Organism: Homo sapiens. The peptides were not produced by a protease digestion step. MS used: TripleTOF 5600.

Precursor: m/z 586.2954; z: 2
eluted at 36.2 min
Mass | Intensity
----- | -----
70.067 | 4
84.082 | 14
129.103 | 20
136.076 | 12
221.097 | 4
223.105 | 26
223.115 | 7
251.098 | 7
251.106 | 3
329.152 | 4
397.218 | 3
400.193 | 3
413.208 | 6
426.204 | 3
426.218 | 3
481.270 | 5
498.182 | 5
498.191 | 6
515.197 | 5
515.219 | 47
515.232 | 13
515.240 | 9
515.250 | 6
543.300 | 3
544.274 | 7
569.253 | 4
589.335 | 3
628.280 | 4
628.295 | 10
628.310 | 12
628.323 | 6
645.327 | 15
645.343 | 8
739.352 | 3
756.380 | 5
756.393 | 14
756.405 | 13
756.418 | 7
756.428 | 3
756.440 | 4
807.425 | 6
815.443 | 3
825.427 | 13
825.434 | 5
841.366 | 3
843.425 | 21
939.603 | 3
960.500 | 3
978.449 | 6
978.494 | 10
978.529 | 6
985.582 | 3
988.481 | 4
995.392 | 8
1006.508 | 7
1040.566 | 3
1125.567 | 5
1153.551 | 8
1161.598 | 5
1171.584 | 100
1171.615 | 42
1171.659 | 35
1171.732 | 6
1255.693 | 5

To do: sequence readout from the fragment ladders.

The precursor, m/z 586.2954 with charge state 2+, has neutral mass 1170.576 Da.

b fragments, read from the N-terminus, starting with one proton (1.007):
b 400.193: +399.186 = a gap of unknown composition
b 515.219: +115.026 = D
b 628.310: +113.091 = L/I
b 756.405: +128.095 = K
b 843.425: +87.020 = S
b 1006.508: +163.083 = Y
Last b ion to whole peptide (MH+, less water): 147.06 = F

Sequence with mass gaps: [gap 399.186]DLKSYF. L is written for L/I.

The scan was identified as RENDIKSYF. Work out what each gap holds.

399.186 = REN (calculated 399.187)
Whole peptide: calculated 1170.567 Da, measured 1170.576.

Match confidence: 99%
Identified fragments: 84.082 = immonium K-NH3, 136.076 = immonium Y, 329.152 = y2, 400.193 = b3, 413.208 = b7-H2O++, 498.191 = b4-NH3, 515.219 = b4, 544.274 = y4, 628.310 = b5, 756.405 = b6, 815.443 = a7, 825.427 = b7-H2O, 843.425 = b7, 988.481 = b8-H2O, 1006.508 = b8, 1171.584 = precursor